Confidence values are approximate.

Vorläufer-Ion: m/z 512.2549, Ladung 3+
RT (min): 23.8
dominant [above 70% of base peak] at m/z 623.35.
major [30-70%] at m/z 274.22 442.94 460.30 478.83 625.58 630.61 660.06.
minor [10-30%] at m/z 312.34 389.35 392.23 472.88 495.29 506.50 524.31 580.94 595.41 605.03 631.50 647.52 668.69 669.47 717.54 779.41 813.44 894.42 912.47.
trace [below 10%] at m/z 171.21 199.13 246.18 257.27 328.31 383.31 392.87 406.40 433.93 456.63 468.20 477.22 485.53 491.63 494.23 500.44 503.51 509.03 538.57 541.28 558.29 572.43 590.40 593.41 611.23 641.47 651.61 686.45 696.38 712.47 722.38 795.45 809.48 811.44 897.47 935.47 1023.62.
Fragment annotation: 274.22 (y2) | 389.35 (y3) | 460.30 (y4) | 623.35 (y5) | 722.38 (y6) | 779.41 (y7) | 894.42 (y8) | 1023.62 (y9) | 605.03 (y11++) | 668.69 (y12++) | 717.54 (y13++) | 478.83 (y13+++) | 199.13 (b2) | 641.47 (b6) | 813.44 (b8) | 912.47 (b9) | 660.06 (y12-H2O++) | 494.23 (b5-H2O) | 495.29 (b5-NH3) | 795.45 (b8-H2O) | 171.21 (a2) | 312.34 (y5++ or b6-H2O++) | 506.50 (p-H2O+++)
Best hit: TPQGKEDGVYADVR - 99%
Modifications: none
Precursor mass error: +0.3 ppm
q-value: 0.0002
Order not fixed by the main ion series: G4-K5, V13-R14

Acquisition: Sample conditions: run type: fraction series; organism: Candidatus Nanohaloarchaeum antarcticus with Halorubrum lacusprofundi (enrichment co-culture); material: cells (whole cell protein extract); extract: SDS-PAGE gel slice, in-gel trypsin digest; fraction: gel slice 52-95 kDa. Peptides were produced with trypsin as the protease. Instrument | Orbitrap Fusion Lumos. The fragment scans are low resolution (about ±0.5 m/z).